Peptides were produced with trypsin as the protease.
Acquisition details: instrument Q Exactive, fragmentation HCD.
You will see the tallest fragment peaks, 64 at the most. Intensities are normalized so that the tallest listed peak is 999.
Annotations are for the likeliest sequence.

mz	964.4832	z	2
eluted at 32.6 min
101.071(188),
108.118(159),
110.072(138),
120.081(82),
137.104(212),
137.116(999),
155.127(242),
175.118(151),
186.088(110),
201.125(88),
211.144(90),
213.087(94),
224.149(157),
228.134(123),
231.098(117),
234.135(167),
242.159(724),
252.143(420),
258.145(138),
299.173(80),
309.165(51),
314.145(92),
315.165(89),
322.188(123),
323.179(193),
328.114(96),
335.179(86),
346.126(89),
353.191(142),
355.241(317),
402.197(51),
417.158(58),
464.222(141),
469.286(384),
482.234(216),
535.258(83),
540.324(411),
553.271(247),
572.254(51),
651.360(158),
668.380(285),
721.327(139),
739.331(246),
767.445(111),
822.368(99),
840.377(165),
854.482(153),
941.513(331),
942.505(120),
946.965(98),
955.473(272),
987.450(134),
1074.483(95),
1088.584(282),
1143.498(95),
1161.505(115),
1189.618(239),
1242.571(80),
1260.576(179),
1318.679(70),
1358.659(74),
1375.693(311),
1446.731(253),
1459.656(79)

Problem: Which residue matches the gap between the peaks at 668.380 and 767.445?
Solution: A gap of 99.065 fits valine (V), residue mass 99.068.

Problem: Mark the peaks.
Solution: y1 +K[+8.0142] = 155.127, y2 +S = 242.159, y3 +L = 355.241, y4 +N = 469.286, y5 +A = 540.324, y6 +Q = 668.380, y7 +V = 767.445, y8 +S = 854.482, y9 +S = 941.513, y10 +F = 1088.584, y11 +T = 1189.618, y12 +E = 1318.679, y13 +G = 1375.693, y14 +A = 1446.731, b2 +K[+8.0142]D = 252.143, b3 +T = 353.191, b4 +E = 482.234, b5 +A = 553.271, b7 +GE = 739.331, b8 +T = 840.377, b9 +F = 987.450, b10 +S = 1074.483, b11 +S = 1161.505, b12 +V = 1260.576, y1-H2O = 137.116, y6-NH3 = 651.360, y13-NH3 = 1358.659, b2-H2O = 234.135, b3-H2O = 335.179, b4-H2O = 464.222, b5-H2O = 535.258, b7-H2O = 721.327, b8-H2O = 822.368, b11-H2O = 1143.498, b11-H2O++ = 572.254, b12-H2O = 1242.571, a2 = 224.149, prec-H2O++ = 955.473, internal AN = 186.088, internal LS = 201.125, internal TE-H2O = 213.087, internal VQ = 228.134, internal TE = 231.098, internal VQA = 299.173, internal QAN = 314.145, internal SVQ = 315.165, internal DTE-H2O = 328.114, internal DTE = 346.126, internal SSVQ = 402.197, internal DTEA = 417.158, Imm-Q = 101.071, Imm-F = 120.081

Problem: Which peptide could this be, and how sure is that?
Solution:
1. K[+8.0142]DTEAGETFSSVQANLSK[+8.0142], 0.99

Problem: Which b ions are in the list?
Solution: b2, b3, b4, b5, b7, b8, b9, b10, b11 and b12.

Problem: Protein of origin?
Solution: Replication factor C subunit 1 (RFC1, P35251), residues 243 to 260.

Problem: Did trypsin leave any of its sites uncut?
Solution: No site was missed.